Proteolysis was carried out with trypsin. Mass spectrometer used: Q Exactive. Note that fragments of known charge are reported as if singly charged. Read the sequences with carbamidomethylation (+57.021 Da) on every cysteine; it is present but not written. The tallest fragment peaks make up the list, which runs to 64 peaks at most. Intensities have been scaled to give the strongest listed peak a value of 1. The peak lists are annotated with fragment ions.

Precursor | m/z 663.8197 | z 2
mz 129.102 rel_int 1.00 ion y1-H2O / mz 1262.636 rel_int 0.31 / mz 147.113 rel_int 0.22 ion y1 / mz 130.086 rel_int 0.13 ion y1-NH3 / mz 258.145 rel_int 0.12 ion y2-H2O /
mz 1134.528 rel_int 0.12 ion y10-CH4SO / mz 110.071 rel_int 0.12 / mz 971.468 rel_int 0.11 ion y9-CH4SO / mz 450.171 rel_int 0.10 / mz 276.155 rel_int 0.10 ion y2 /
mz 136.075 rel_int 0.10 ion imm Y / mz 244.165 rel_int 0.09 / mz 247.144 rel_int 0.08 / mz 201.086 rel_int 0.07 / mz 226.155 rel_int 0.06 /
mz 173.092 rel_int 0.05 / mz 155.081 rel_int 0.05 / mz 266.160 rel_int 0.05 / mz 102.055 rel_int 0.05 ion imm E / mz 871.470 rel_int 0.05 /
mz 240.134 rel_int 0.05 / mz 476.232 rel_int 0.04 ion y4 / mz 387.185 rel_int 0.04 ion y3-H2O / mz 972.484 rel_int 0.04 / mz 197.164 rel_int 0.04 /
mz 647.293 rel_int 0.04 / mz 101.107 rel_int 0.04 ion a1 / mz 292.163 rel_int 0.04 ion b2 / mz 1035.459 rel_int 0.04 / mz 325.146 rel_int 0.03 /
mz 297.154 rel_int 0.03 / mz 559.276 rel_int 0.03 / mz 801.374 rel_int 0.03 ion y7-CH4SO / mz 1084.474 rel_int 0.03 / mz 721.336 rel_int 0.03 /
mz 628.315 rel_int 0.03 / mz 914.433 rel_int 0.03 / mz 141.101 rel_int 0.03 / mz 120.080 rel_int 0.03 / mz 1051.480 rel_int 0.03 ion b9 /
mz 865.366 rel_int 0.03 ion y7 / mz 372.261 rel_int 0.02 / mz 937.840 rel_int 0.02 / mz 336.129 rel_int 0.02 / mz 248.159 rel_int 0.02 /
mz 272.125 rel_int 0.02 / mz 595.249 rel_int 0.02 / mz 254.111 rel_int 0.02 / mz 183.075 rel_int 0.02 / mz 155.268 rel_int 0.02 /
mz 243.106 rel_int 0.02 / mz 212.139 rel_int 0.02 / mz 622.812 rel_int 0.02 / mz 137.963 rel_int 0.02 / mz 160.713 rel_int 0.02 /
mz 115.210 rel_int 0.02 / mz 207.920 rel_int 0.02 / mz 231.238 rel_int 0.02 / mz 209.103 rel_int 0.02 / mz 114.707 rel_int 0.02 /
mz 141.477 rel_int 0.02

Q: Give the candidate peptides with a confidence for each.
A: KYGLNQM(ox)AEEK, 99%

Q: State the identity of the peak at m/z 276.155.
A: At m/z 276.155 the ion is y2, which denotes the last 2 residues (EK), charge 1+.

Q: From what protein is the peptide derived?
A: Plasma membrane ATPase (DASC09_048750, A0AAV5QTI6, Saccharomycopsis crataegensis), residues 81 to 91.

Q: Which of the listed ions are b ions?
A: b2 and b9.

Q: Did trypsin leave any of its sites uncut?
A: Uncut after K1; total 1.